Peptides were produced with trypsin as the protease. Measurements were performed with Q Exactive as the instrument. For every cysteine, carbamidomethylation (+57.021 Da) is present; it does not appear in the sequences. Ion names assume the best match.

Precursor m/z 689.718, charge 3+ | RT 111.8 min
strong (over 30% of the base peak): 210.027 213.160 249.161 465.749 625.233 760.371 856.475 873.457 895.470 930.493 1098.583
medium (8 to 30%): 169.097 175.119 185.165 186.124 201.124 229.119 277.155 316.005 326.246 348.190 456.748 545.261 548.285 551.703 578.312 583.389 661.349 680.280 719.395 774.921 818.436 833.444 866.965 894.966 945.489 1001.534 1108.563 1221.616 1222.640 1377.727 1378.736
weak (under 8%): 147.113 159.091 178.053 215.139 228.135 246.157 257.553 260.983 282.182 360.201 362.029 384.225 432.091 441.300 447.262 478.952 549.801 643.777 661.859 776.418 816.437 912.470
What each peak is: y1 at 147.113, y4 at 348.190, y5 at 447.262, y8 at 776.418, y9 at 833.444, y10 at 930.493, y10 2+ at 465.749, y11 at 1001.534, y12 at 1098.583, y12 2+ at 549.801, b2 at 213.160, b3 at 326.246, b6 at 583.389, b9 at 856.475, y2-H2O at 186.124, y10-H2O at 912.470, y10-H2O 2+ at 456.748, a2 at 185.165, internal LPA at 282.182
Best candidate: VLLVSAASDLPAPGTDLVSGGK
Match confidence: 99%
Modifications: none
Elemental formula: C91H155N23O31
Calculated mass: 2066.1259 Da
Explained intensity: 38%
Bond coverage: 12 of 21
Neutral mass: 2066.132 Da
Order not shown by the fragments: V1-L2, V4-A6, A7-D9, T15-L17, S19-G21